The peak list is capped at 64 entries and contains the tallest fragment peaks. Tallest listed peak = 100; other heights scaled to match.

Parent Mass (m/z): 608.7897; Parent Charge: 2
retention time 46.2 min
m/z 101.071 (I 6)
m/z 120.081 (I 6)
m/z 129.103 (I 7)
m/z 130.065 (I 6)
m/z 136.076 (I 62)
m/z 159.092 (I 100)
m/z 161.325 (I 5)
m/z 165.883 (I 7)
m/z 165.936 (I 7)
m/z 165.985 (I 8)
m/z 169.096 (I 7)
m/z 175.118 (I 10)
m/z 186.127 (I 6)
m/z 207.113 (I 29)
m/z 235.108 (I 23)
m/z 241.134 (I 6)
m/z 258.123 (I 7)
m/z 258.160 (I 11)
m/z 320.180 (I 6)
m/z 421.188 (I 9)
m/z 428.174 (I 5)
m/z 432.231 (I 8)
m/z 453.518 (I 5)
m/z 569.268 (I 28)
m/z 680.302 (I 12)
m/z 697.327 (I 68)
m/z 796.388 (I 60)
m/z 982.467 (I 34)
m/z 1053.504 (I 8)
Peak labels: 175.12 is y1, 569.27 is y5, 697.33 is y6, 796.39 is y7, 982.47 is y8, 1053.50 is y9, 235.11 is b2, 421.19 is b3, 680.30 is y6-NH3, 207.11 is a2, 258.12 is int. AW, 101.07 is immonium Q, 136.08 is immonium Y, 159.09 is immonium W
Candidate: YAWVQSYGSR, 0.99
PTMs: none | Theoretical neutral mass: 1215.5673 Da | Precursor error: -2.0 ppm | Intensity explained: 82% | Bond coverage: 6 of 9 | Observed mass: 1215.565 Da

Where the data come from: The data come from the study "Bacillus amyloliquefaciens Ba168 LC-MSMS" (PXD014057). The origin of the sample is Bacillus amyloliquefaciens. Sample conditions: strain: Ba168 (CGMCC 6462); material: culture supernatant proteins; medium: inorganic nitrogen medium (glucose, ammonium sulfate); time: 72 h; extract: ammonium sulfate precipitate, tryptic digest. The proteins underwent trypsin digestion. The spectra were recorded on Q Exactive.